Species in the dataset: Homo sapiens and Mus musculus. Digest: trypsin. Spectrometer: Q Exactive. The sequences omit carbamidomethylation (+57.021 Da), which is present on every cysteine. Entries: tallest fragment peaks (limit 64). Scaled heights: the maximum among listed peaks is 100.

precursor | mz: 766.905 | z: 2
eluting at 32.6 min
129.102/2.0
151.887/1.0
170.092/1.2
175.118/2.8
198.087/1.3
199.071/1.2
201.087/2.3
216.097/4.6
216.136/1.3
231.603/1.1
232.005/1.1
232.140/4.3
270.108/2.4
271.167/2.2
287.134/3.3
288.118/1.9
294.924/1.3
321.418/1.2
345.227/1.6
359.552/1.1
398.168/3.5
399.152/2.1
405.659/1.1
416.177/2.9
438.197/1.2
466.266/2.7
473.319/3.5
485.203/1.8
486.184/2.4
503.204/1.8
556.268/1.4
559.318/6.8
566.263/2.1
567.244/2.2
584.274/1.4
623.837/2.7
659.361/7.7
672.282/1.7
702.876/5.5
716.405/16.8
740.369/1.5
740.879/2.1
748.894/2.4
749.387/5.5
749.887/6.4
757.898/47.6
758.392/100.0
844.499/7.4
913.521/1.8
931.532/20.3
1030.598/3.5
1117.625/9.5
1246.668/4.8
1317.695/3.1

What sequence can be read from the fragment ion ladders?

Precursor m/z = 766.905, charge = 2+, neutral mass = 1531.795 Da.

The y series is read from the C-terminus and starts from water plus a proton (19.018):
y1 175.118: +156.100 = R
y2 232.140: +57.022 = G
y3 345.227: +113.087 = L/I
y4 473.319: +128.092 = K
y ion 716.405: +243.086 = a gap that fits D + Q, or E + N, or G + W (order open)
y ion 844.499: +128.094 = K
y ion 931.532: +87.033 = S
y ion 1030.598: +99.066 = V
y ion 1117.625: +87.027 = S
y ion 1246.668: +129.043 = E
y ion 1317.695: +71.027 = A
From: last y ion; to: whole peptide (MH+); difference: 215.11 = a gap that fits K + S, or N + T, or Q + S (order open)

b ions in order from the N-terminus, measured from a proton (1.007):
b2 216.097: +215.090 = a gap that fits N + T, or Q + S (order open)
b3 287.134: +71.037 = A
b4 416.177: +129.043 = E
b5 503.204: +87.027 = S

Result: [gap 215.090]AESVSK[gap 243.086]KLGR, incomplete where a mass is shown. I and L are not distinguished.

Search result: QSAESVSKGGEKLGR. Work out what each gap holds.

- QS: calculated 215.091, observed 215.090
- GGE: calculated 243.086, observed 243.086
The peptide's calculated mass is 1531.795 Da.

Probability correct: 99%
Assigned peaks:
| m/z | ion |
|---|---|
| 175.118 | y1 |
| 198.087 | b2-H2O |
| 199.071 | b2-NH3 |
| 201.087 | AE internal |
| 216.097 | b2 |
| 216.136 | SK internal |
| 232.140 | y2 |
| 270.108 | b3-NH3 |
| 287.134 | b3 |
| 288.118 | SAE internal |
| 345.227 | y3 |
| 398.168 | b4-H2O |
| 399.152 | b4-NH3 |
| 416.177 | b4 |
| 466.266 | y9 2+ |
| 473.319 | y4 |
| 485.203 | b5-H2O |
| 486.184 | b5-NH3 |
| 503.204 | b5 |
| 559.318 | y11 2+ |
| 623.837 | y12 2+ |
| 659.361 | y13 2+ |
| 672.282 | b7-NH3 |
| 702.876 | y14 2+ |
| 716.405 | y7 |
| 757.898 | precursor-H2O 2+ |
| 758.392 | precursor-NH3 2+ |
| 844.499 | y8 |
| 913.521 | y9-H2O |
| 931.532 | y9 |
| 1030.598 | y10 |
| 1117.625 | y11 |
| 1246.668 | y12 |
| 1317.695 | y13 |